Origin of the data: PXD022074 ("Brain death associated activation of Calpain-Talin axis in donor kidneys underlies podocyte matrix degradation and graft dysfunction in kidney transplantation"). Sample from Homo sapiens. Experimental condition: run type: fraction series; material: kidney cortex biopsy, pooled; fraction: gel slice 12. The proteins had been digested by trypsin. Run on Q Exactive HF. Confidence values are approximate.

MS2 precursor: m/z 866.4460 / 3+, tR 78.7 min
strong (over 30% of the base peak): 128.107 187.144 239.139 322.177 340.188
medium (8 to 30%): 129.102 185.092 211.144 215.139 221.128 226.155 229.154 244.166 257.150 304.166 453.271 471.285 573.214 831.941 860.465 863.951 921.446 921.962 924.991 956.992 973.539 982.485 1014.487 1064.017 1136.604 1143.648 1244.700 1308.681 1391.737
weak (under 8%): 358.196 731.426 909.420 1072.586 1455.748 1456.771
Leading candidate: [Acetyl]-LTTLVDADAEAFTAYLEAM[Oxidation]RLPK
Probability correct: 0.90
PTMs: acetylation on the N-terminus and oxidation on M19
Calculated monoisotopic mass: 2596.3095 Da
Precursor error: +2.6 ppm
Matched intensity: 87%
Cleavages seen: 14 of 22
From protein: Formimidoyltransferase-cyclodeaminase (FTCD, O95954)
Taxon: Homo sapiens
Neutral mass: 2596.316 Da
Matched peaks:
128.107: a1
129.102: y1-18
187.144: internal TL-28
211.144: internal LP
215.139: internal TL
226.155: y2-18
229.154: a2
239.139: b2-18
244.166: y2
257.150: b2
322.177: y5-17^2+
340.188: b3-18
358.196: b3
453.271: b4-18
471.285: b4
731.426: y6
831.941: y15-64^2+
860.465: y7
863.951: y15^2+
921.446: y16^2+
956.992: y17^2+
973.539: y8
982.485: y18-64^2+
1014.487: y18^2+
1064.017: y19^2+
1136.604: y9
1143.648: y10-64
1244.700: y11-64
1308.681: y11
1455.748: y12